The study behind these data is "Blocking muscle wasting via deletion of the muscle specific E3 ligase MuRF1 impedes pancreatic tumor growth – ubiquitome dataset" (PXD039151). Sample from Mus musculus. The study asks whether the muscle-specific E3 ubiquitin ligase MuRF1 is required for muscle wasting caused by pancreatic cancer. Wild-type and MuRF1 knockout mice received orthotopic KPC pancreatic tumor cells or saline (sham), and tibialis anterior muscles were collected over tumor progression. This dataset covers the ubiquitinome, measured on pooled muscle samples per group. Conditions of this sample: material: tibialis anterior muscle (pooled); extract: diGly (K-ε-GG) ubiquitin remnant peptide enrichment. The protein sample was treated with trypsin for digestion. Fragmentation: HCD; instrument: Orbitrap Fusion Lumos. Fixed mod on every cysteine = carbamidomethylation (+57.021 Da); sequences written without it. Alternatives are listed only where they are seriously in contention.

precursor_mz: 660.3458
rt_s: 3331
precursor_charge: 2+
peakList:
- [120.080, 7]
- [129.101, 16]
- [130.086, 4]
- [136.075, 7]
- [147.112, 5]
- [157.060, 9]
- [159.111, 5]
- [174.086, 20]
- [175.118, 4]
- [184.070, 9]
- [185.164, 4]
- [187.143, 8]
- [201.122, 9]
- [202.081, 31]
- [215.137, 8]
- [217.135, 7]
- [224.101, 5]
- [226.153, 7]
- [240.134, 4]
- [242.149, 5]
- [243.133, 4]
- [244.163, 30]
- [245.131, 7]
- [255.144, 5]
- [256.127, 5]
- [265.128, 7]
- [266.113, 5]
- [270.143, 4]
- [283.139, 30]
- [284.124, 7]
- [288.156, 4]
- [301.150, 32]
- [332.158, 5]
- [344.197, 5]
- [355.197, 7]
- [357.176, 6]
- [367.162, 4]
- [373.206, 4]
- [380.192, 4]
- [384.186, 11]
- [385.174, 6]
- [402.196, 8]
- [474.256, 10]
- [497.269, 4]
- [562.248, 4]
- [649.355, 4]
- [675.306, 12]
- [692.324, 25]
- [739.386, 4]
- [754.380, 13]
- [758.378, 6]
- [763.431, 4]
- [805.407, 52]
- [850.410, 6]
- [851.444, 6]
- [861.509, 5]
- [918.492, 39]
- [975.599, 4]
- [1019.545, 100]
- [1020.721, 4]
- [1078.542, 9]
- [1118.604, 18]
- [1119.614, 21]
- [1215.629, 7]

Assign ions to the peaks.
  147.112 y1+
  244.163 y2+
  373.206 y3+
  474.256 y4+
  692.324 y5+
  805.407 y6+
  918.492 y7+
  1019.545 y8+
  1118.604 y9+
  202.081 b2+
  301.150 b3+
  402.196 b4+
  129.101 y1-H2O+
  130.086 y1-NH3+
  226.153 y2-H2O+
  355.197 y3-H2O+
  675.306 y5-NH3+
  184.070 b2-H2O+
  283.139 b3-H2O+
  284.124 b3-NH3+
  384.186 b4-H2O+
  385.174 b4-NH3+
  497.269 b5-H2O+
  174.086 a2+
  187.143 int. TL-CO
  201.122 int. VT
  215.137 int. TL
  270.143 int. SVT-H2O
  288.156 int. SVT
  332.158 int. IW(diox)
  562.248 int. IW(diox)TE
  1119.614 y9+ isotope

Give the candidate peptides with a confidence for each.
{"NSVTLIW(diox)TEPK": "high, 90%"}

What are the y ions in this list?
y1, y2, y3, y4, y5, y6, y7, y8 and y9.

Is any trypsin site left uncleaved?
No missed sites.

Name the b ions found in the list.
b2, b3 and b4.

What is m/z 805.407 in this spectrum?
It is y6+ at m/z 805.407: the last 6 residues (IWTEPK), charge 1+.